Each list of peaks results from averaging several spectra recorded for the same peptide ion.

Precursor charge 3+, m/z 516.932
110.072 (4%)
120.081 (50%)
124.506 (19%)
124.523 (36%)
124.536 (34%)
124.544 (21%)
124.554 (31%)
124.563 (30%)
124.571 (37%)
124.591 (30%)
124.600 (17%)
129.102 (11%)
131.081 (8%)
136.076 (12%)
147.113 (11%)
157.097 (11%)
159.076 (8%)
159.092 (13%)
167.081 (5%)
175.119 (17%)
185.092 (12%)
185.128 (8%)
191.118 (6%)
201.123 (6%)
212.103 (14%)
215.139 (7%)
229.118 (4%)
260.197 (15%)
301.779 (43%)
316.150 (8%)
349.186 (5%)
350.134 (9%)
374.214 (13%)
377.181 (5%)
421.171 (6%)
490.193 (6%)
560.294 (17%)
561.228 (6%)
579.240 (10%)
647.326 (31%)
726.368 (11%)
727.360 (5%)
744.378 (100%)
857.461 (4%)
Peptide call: ASAFSDILPSWAQR, probability 99%
Elemental formula: C70H105N19O21; Calculated monoisotopic mass: 1547.7732 Da; Matched intensity: 50%; Cleavages seen: 9 of 13; Order not shown by the fragments: A1-S2, A3-F4, S5-D6, A12-Q13
Explained peaks: y6 (744.378); imm F (120.081); y5 (647.326); y4 (560.294); y1 (175.119); b3-H2O (212.103); y3 (374.214); imm W (159.092); internal PS (185.092); y6-H2O (726.368); internal PS-CO (157.097); b6 (579.240); internal FSD (350.134); a2 (131.081); b2 (159.076); internal SDI (316.150); b6-H2O (561.228); internal DI-CO (201.123); internal AFSD (421.171); a4 (349.186); y6-H2O 13C (727.360); b4 (377.181); internal PS-H2O (167.081); y7 (857.461); internal DI (229.118)

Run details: The sample derives from Escherichia coli. The fragmentation method was HCD.